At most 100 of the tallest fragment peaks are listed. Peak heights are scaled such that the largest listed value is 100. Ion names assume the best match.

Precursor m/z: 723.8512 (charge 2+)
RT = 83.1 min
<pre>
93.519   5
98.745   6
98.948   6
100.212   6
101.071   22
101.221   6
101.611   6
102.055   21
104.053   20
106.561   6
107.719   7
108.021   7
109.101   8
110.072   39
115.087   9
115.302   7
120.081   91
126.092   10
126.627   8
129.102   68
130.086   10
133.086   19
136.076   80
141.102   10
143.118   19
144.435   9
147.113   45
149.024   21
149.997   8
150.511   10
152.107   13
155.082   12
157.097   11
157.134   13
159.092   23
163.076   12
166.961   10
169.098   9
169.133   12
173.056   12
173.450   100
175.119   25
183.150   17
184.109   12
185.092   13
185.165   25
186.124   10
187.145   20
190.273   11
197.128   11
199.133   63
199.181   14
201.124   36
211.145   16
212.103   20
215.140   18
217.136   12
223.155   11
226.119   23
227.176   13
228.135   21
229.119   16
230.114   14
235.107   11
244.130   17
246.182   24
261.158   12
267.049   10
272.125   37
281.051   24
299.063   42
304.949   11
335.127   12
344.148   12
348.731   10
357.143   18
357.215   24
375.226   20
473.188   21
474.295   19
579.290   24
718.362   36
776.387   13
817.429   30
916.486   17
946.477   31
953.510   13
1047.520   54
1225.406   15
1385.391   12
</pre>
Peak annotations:
- Q immonium, 101.071
- E immonium, 102.055
- y1-H2O, 129.102
- y1-NH3, 130.086
- y1, 147.113
- b2, 173.056
- a3, 244.130
- y2, 246.182
- b3, 272.125
- EVD internal, 344.148
- y3-H2O, 357.215
- y3, 375.226
- EVDE internal, 473.188
- y4, 474.295
- y10-H2O²⁺, 579.290
- y6, 718.362
- y7, 817.429
- y8, 946.477
- y9, 1047.520
Call: DGVQTEVDEVEVK 99%
Modifications: none
Monoisotopic mass: 1445.6886 Da
Mass error: -0.5 ppm
Share of listed intensity explained: 29%
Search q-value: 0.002
Observed mass: 1445.688 Da
Specificity: one end was not made by the enzyme

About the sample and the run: Conditions of this sample: organism: mouse cecal microbiota; treatment: 100% U-13C glucose labelling; medium: deoxygenated M9 medium with 0.3 g/L sodium thioglycolate; setting: anaerobic incubation. Peptides were generated by digestion with trypsin. Acquisition details: instrument Orbitrap Fusion Lumos, fragmentation HCD.